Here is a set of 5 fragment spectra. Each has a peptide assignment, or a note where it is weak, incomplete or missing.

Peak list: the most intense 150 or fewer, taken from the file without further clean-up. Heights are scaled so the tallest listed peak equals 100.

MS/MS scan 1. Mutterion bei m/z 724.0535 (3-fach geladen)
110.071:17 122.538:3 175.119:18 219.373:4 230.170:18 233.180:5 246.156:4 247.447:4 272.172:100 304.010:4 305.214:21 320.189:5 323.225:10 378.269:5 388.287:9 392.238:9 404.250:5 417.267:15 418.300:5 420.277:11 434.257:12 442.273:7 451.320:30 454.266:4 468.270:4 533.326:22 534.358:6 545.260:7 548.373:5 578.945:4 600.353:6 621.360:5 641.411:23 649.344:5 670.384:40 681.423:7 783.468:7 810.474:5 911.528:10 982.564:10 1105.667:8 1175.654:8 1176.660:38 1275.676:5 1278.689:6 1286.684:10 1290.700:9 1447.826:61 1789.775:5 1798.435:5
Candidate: [TMTpro]-EVHIQAENAEFM[Oxidation]K[TMTpro]
Posterior probability: 85%
Alternative assignments: n/a
Modified residues: a TMTpro tag on the N-terminus, oxidation on M12 and a TMTpro tag on K13; Chemical formula: C83[13C]14H154N20[15N]4O29S; Intensity explained: 30%
Annotated peaks: [(110.071, "H immonium"), (305.214, "intact tag"), (392.238, "b4²⁺"), (434.257, "b1"), (451.320, "y1"), (533.326, "b2"), (534.358, "y2-CH4SO"), (670.384, "b3"), (681.423, "y3-CH4SO"), (783.468, "b4"), (810.474, "y4-CH4SO"), (911.528, "b5"), (982.564, "b6")]

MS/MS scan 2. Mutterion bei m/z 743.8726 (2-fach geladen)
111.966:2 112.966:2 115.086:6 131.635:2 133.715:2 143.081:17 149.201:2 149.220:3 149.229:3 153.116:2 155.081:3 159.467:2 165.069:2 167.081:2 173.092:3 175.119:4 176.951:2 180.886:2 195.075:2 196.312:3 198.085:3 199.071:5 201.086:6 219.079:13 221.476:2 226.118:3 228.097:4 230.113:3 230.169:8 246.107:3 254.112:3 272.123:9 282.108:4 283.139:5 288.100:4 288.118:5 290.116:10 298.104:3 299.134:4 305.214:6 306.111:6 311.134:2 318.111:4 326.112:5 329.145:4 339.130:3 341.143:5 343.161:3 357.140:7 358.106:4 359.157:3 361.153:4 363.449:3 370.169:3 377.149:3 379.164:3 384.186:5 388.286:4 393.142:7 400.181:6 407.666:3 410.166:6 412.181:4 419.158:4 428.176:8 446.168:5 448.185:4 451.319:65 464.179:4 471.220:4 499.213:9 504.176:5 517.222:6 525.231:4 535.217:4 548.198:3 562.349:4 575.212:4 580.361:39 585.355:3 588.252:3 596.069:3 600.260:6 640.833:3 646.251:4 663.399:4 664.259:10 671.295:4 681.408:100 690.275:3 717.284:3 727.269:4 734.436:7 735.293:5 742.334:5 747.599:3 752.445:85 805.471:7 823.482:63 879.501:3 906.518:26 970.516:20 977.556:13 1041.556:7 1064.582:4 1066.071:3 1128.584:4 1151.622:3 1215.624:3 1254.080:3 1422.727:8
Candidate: [Acetyl]-AASSSQVSEM[Oxidation]K[TMTpro]
Posterior probability: 25%
Alternative assignments: [Acetyl]-AASSSQVSM[Oxidation]EK[TMTpro] (5%)
Annotated peaks (top candidate): [(167.081, "b2-H2O"), (254.112, "b3-H2O"), (272.123, "b3"), (305.214, "intact tag"), (341.143, "b4-H2O"), (359.157, "b4"), (428.176, "b5-H2O"), (451.319, "y1"), (663.399, "y3-CH4SO"), (977.556, "y6-CH4SO"), (1041.556, "y6"), (1064.582, "y7-CH4SO"), (1128.584, "y7"), (1151.622, "y8-CH4SO"), (1215.624, "y8")]

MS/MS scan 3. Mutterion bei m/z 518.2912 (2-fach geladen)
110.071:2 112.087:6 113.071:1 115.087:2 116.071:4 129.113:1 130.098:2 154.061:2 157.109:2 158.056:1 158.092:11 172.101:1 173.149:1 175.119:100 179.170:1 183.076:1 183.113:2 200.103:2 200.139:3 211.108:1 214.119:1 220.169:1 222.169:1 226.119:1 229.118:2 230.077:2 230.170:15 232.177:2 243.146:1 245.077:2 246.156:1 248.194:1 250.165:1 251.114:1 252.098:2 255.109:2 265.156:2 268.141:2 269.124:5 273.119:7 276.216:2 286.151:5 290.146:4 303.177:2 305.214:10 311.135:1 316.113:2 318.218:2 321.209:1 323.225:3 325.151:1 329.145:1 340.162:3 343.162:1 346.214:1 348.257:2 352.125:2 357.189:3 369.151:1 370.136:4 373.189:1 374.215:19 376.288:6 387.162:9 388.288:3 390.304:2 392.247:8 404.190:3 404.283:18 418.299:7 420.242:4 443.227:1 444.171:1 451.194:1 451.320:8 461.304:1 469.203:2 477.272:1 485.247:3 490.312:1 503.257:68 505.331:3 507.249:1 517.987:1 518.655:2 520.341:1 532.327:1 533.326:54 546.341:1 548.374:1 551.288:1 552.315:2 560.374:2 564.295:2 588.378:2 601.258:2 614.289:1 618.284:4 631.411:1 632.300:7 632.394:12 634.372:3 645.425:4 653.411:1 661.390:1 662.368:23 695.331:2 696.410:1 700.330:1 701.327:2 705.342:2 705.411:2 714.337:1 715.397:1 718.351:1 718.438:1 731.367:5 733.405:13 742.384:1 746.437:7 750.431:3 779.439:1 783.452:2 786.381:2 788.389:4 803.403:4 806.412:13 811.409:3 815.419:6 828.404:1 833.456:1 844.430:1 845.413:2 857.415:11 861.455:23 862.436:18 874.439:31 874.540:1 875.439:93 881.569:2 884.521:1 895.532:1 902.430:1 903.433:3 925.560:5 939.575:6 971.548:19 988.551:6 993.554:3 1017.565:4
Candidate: none found

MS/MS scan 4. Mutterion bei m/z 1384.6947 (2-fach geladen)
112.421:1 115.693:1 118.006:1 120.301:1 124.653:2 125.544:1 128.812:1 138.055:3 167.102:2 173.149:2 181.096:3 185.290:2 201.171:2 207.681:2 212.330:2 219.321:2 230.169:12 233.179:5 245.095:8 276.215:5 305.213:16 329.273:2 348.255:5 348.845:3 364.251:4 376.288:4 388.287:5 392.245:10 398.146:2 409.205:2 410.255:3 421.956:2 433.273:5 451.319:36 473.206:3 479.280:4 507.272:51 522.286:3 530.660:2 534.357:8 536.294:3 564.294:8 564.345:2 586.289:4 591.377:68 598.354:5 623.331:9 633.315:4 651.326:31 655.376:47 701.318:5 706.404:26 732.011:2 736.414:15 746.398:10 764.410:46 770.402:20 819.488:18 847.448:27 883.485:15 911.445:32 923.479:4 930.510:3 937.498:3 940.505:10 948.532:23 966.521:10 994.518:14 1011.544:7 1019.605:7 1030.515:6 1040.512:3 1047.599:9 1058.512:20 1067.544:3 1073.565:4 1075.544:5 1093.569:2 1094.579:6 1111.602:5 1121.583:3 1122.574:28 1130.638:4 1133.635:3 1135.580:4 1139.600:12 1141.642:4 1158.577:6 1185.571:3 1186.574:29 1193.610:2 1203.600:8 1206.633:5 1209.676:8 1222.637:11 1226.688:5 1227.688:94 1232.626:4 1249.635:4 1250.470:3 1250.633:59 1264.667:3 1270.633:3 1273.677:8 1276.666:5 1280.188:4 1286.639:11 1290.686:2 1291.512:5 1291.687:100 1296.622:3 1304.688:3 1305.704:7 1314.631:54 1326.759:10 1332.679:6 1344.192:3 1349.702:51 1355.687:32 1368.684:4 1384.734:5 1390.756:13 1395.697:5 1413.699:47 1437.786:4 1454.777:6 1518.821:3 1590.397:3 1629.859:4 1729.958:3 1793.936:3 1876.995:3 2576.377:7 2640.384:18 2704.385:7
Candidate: no reliable match

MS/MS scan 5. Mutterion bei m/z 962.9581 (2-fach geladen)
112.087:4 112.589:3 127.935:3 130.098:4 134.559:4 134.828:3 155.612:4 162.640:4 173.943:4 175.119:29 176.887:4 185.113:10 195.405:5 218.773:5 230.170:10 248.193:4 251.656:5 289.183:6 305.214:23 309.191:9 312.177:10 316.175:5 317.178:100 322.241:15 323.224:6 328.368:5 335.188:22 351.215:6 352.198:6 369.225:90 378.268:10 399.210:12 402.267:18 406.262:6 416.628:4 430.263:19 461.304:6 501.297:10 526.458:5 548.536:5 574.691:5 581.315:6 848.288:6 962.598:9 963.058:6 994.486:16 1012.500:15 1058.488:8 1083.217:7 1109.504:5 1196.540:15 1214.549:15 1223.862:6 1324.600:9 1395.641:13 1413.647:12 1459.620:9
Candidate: unidentified

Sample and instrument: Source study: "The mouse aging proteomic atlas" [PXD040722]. The biological source of the sample is Mus musculus. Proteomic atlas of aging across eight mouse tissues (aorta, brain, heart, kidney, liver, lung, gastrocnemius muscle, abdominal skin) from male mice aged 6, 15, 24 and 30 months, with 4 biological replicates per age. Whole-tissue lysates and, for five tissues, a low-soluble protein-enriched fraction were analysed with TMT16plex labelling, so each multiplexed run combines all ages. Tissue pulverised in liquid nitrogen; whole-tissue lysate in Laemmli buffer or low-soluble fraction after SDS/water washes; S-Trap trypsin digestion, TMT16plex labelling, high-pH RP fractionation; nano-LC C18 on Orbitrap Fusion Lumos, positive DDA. Cleavage enzyme: trypsin. MS/MS acquired on Orbitrap Fusion Lumos.